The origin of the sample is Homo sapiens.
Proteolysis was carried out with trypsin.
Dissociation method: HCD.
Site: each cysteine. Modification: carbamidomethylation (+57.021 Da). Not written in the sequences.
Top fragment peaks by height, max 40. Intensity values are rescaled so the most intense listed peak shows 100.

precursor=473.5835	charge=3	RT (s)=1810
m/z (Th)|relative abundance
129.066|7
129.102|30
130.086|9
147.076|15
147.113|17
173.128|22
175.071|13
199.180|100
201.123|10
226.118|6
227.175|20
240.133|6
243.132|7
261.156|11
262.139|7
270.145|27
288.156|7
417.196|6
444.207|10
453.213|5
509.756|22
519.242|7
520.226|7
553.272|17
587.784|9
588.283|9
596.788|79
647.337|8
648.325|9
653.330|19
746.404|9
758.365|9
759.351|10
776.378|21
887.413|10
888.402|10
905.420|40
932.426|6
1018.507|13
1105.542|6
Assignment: IISSIEQKEEN[+0.9840]K
Confidence: good
Competing matches: IISSIEQ[+0.9840]KEENK - speculative
Mods: deamidation on N11
Formula: C60H103N15O24
Monoisotopic mass: 1417.7300 Da
Intensity explained: 91%
Cleavages seen: 10 of 11
From protein: 14-3-3 protein epsilon (YWHAE, P62258)
Neutral mass: 1417.729 Da
Fragment assignments, taking the likeliest candidate: 147.113 y1; 262.139 y2; 520.226 y4; 648.325 y5; 776.378 y6; 905.420 y7; 453.213 y7++; 1018.507 y8; 509.756 y8++; 1105.542 y9; 553.272 y9++; 596.788 y10++; 653.330 y11++; 227.175 b2; 129.102 y1-H2O; 130.086 y1-NH3; 758.365 y6-H2O; 759.351 y6-NH3; 887.413 y7-H2O; 888.402 y7-NH3; 444.207 y7-H2O++; 587.784 y10-H2O++; 199.180 a2; 147.076 internal SS-CO; 173.128 internal IS-CO; 175.071 internal SS; 201.123 internal IS; 243.132 internal IE; 270.145 internal ISS-H2O; 288.156 internal ISS; 417.196 internal SSIE; 588.283 y10-H2O++ isotope